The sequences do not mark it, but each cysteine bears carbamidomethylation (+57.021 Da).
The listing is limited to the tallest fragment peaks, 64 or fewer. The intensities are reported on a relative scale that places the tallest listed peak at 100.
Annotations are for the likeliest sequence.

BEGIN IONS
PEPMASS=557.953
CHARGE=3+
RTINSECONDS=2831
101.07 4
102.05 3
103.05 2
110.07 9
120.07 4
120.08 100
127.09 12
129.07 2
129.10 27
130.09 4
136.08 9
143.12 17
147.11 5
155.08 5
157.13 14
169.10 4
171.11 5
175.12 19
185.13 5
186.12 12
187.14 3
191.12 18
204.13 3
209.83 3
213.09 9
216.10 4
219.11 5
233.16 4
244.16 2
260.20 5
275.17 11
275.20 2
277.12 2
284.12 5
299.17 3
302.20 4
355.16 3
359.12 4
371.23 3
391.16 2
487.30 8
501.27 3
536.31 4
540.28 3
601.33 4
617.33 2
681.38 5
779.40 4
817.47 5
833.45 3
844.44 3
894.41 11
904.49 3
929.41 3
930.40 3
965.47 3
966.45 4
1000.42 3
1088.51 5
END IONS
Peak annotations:
175.12: y1 +R
487.30: y5
681.38: y7 +GH
844.44: y8 +Y
1088.51: y10 +DE
171.11: b2 +AV
299.17: b3 +Q
143.12: a2
101.07: imm(Q)
102.05: imm(E)
110.07: imm(H)
136.08: imm(Y)
First choice: AVQATLDEYGHAAGLR (90%)
PTMs: none; Formula: C72H114N22O24; Matched intensity: 21%; Source protein: Uncharacterized protein (PTTT1_LOCUS22737, A0A8J9TLV0); Taxon: Phaeodactylum tricornutum; Order not shown by the fragments: A1-V2, A4-L6, D7-E8, G10-H11, A12-L15

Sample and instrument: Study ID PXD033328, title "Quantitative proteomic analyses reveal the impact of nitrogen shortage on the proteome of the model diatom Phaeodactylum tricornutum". Sampled organism(s): Phaeodactylum tricornutum. The sample: strain: Pt1 CCMP2561; material: cells; time: 7 days. Protein cleavage by trypsin. Fragmentation: HCD; instrument: Q Exactive HF.